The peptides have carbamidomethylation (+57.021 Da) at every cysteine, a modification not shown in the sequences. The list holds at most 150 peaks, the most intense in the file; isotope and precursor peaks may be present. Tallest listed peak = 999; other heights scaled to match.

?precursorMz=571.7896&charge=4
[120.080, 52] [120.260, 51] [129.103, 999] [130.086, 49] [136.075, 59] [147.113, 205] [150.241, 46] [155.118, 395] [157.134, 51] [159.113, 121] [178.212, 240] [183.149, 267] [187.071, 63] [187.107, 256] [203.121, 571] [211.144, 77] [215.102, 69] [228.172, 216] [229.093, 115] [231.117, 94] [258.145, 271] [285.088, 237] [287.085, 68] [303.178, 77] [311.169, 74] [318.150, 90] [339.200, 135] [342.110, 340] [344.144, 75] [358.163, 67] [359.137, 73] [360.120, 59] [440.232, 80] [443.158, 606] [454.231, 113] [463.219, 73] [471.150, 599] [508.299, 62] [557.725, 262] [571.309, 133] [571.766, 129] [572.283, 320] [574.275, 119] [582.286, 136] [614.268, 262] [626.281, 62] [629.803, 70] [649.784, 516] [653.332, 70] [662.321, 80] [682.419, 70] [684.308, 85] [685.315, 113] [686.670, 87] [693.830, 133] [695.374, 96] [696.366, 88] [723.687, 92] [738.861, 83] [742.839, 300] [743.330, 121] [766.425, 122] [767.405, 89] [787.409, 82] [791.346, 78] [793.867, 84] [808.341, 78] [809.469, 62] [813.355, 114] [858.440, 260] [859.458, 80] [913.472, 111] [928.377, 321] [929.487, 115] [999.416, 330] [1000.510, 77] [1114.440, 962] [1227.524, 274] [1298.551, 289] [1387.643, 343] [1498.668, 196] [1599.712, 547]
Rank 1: VKPLQDQAQEM(ox)AAAHQEFVK, probability 0.90
Modifications: oxidation on M11
Error: -1.1 ppm
Bond coverage: 7 of 19
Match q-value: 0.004
Order not fixed by the main ion series: V1-K2, P3-E10, H15-V19
Annotated peaks:
147.113  y1
787.409  y6
858.440  y7
929.487  y8
1000.510  y9
574.275  y10^2
228.172  b2
129.103  y1-H2O
130.086  y1-NH3
629.803  y11-H2O^2
1387.643  y12-NH3
693.830  y12-H2O^2
793.867  y14-NH3^2
211.144  b2-NH3
120.080  imm(F)

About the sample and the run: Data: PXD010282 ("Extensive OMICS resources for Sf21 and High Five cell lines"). The study's record names Spodoptera frugiperda and Trichoplusia ni. The sample: strain: High Five; material: cells; extract: tryptic peptides, high pH reversed-phase prefractionated; method: MaxQuant Andromeda peak list, HCD FTMS. Protease: trypsin. Peaks come from MaxQuant's processed lists, in which most multiply charged fragments are given as 1+.